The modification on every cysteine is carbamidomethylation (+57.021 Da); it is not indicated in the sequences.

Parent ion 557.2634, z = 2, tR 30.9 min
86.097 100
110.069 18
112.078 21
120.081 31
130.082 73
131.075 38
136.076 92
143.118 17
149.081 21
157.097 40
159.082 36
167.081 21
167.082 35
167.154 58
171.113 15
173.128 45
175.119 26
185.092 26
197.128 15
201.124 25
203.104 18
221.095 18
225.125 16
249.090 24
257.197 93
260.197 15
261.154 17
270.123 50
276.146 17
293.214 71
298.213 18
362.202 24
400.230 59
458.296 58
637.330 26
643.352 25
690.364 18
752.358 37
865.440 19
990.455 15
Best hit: M(ox)TLDFQTNK, 99%
Mods: oxidation on M1 | Calculated monoisotopic mass: 1112.5172 Da | Mass error: -4.5 ppm | Matched intensity: 23% | Cleavages seen: 5 of 8 | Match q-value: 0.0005 | Observed mass: 1112.512 Da
Annotation: immonium L/I 86.097 | y6 752.358 | immonium F 120.081 | y5 637.330 | b2-64 185.092 | b2 249.090 | y3 362.202 | y7 865.440 | a2 221.095 | y2 261.154

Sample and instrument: Sample details: organism: Physcomitrella patens. The digestion used trypsin. The instrument used was Q Exactive.